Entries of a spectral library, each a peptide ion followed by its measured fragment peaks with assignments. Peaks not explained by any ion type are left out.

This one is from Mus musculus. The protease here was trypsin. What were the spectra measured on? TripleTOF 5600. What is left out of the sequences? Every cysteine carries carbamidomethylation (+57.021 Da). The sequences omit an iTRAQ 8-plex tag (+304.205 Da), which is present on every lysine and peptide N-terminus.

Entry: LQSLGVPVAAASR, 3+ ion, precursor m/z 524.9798
158.093 ... 10 <y1-NH3>; 169.132 ... 34 <VP-CO internal>; 175.119 ... 18 <y1>; 197.127 ... 14 <VP internal>; 245.124 ... 5 <y2-NH3>;
268.165 ... 14 <PVA internal>; 339.202 ... 11 <PVAA internal>; 390.300 ... 7 <a1>; 404.218 ... 6 <y4>; 418.294 ... 39 <b1>;
475.261 ... 50 <y5>; 546.351 ... 25 <b2>; 574.333 ... 22 <y6>; 605.388 ... 6 <a3>; 615.375 ... 22 <b3-H2O>;
633.385 ... 27 <b3>; 653.377 ... 4 <y7-H2O>; 671.385 ... 100 <y7>; 728.464 ... 6 <b4-H2O>; 803.501 ... 21 <b5>;
827.470 ... 10 <y9>
Reliability: firm

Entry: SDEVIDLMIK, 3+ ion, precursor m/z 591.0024
451.322 ... 53 <y1>; 507.280 ... 36 <b2>; 564.403 ... 47 <y2>; 636.310 ... 100 <b3>; 695.432 ... 22 <y3>;
707.387 ... 20 <a4>; 735.383 ... 78 <b4>; 963.481 ... 95 <b6>
Reliability: firm